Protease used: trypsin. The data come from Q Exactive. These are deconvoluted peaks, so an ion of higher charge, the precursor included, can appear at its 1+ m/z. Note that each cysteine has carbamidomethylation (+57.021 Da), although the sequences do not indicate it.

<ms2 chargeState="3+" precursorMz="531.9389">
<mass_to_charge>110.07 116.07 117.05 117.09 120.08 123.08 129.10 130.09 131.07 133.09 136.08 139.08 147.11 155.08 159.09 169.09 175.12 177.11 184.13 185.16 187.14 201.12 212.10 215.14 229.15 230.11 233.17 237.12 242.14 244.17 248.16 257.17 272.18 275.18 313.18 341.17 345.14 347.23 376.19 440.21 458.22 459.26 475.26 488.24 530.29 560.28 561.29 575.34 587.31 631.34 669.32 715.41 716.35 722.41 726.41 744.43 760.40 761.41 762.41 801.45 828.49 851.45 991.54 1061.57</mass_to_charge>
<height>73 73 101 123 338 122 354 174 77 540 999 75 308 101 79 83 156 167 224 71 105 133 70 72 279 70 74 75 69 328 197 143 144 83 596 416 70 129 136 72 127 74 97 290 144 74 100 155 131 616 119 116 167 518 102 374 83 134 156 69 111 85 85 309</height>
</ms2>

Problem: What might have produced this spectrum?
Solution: QTDLQTYLTANTPK
Posterior probability: 90%

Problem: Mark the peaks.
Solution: y1-H2O 129.10, y1-NH3 130.09, Y immonium 136.08, y1 147.11, b2-H2O 212.10, b2 230.11, y2 244.17, b3 345.14, b4-H2O 440.21, b4 458.22, y4 459.26, y5 530.29, y10-NH3++ 560.28, y6 631.34, b6-H2O 669.32, y7-H2O 726.41, y7 744.43

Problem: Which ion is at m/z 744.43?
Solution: m/z: 744.43 | Ion: y7 | Description: the last 7 residues (LTANTPK), charge 1+